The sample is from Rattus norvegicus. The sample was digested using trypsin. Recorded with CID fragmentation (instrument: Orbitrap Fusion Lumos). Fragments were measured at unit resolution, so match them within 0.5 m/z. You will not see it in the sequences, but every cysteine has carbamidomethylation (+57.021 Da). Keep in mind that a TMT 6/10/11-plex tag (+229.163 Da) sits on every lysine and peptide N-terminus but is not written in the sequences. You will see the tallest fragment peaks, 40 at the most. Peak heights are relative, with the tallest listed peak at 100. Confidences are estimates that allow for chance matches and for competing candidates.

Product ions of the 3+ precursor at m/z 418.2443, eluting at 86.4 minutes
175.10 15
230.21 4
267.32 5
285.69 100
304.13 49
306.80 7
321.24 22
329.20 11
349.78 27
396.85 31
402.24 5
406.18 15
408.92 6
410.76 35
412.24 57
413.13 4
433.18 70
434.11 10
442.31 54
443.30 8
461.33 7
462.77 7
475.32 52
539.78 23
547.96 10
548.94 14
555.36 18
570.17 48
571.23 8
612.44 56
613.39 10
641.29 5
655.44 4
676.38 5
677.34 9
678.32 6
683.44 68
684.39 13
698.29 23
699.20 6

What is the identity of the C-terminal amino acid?
R (arginine).

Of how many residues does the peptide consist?
Residue count: 9.

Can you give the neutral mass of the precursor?
Taking the proton mass 1.00728 off the m/z and then multiplying by 3 gives 1251.711 Da.

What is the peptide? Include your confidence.
* VILGAHEER [0.99]

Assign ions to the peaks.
{"y1": 175.10, "y2": 304.13, "y3": 433.18, "y4": 570.17, "y4 2+": 285.69, "y5": 641.29, "y5 2+": 321.24, "y6": 698.29, "y6 2+": 349.78, "y7 2+": 406.18, "y8 2+": 462.77, "b1": 329.20, "b2": 442.31, "b3": 555.36, "b4": 612.44, "b4 2+": 306.80, "b5": 683.44, "b6 2+": 410.76, "b7 2+": 475.32, "b8 2+": 539.78, "parent-H2O 3+": 412.24, "y3 iso1": 434.11, "b2 iso1": 443.30, "y4 iso1": 571.23, "b4 iso1": 613.39, "b5 iso1": 684.39, "y6 iso1": 699.20}

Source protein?
Plasminogen (Plg, Q01177), residues 637 to 645.